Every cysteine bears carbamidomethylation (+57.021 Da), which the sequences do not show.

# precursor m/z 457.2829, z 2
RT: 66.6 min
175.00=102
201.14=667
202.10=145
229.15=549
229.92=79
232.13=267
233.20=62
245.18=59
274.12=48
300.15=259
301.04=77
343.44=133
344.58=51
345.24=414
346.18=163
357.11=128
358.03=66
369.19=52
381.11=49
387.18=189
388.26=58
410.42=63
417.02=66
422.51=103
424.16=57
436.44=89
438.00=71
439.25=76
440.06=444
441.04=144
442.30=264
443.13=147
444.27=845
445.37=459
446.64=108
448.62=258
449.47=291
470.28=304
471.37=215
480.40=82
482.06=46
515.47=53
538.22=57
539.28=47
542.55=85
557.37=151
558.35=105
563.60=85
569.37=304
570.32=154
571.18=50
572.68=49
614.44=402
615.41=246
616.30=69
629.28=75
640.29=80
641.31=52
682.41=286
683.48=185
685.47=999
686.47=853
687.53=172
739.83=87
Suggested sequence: DIAGLVLGR
Assignment confidence: very high, 99%
Other possibilities: none
Modified residues: none
Molecular formula: C40H72N12O12
Monoisotopic mass: 912.5393 Da
Mass error: +13.1 ppm
Share of listed intensity explained: 50%
Precursor neutral mass: 912.551 Da
Interpreted peaks:
y7	685.47
y4	444.27
a2	201.14
b2	229.15
y3	345.24
y6	614.44
b6	569.37
b5	470.28
b7	682.41
y2	232.13
a5	442.30
b3	300.15
b6 isotope	570.32
y5	557.37
y7++	343.44
b4	357.11
y1	175.00

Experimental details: Conditions of this sample: organism: Azotobacter chroococcum; strain: NCIMB 8003; material: cells. Proteolysis: trypsin. Tandem mass spectra were obtained on Orbitrap Fusion by means of CID fragmentation. Fragments were measured at unit resolution, so match them within 0.5 m/z.